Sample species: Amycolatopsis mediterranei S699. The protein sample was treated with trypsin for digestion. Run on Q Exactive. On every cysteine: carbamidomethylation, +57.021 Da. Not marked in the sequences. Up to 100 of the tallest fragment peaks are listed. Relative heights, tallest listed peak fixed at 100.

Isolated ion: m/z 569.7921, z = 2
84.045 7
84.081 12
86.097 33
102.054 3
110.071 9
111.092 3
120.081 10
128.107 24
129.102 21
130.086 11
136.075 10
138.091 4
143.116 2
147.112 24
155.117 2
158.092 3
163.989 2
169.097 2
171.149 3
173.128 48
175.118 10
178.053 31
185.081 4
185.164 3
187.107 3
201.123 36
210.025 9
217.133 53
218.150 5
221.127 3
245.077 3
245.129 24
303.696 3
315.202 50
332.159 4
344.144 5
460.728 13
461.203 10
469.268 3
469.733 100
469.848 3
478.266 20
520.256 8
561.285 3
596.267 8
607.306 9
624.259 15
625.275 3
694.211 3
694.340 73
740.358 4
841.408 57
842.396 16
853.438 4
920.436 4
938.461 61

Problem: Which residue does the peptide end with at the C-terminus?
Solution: K (lysine).

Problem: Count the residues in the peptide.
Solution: It has 10 residues.

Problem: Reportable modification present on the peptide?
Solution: Nope.

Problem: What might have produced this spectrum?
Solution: VTPFSEYPAK, 0.99

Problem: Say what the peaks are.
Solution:
* 84.045 = imm. E-H2O
* 84.081 = imm. K-NH3
* 102.054 = imm. E
* 120.081 = imm. F
* 129.102 = y1-H2O
* 130.086 = y1-NH3
* 136.075 = imm. Y
* 147.112 = y1
* 169.097 = int. PA
* 173.128 = a2
* 201.123 = b2
* 217.133 = int. PF-CO
* 218.150 = y2
* 245.129 = int. PF
* 315.202 = y3
* 332.159 = int. PFS
* 460.728 = y8-H2O²⁺
* 461.203 = int. PFSE
* 469.733 = y8²⁺
* 478.266 = y4
* 520.256 = y9²⁺
* 607.306 = y5
* 694.340 = y6
* 841.408 = y7
* 938.461 = y8

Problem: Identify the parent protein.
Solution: DNA topoisomerase (ATP-hydrolyzing) (RAM_06580, A0A9R0U6Q3), residues 752 to 761.

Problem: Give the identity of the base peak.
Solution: The ion y8²⁺ gives the peak at m/z 469.733; it corresponds to the last 8 residues (PFSEYPAK), charge 2+.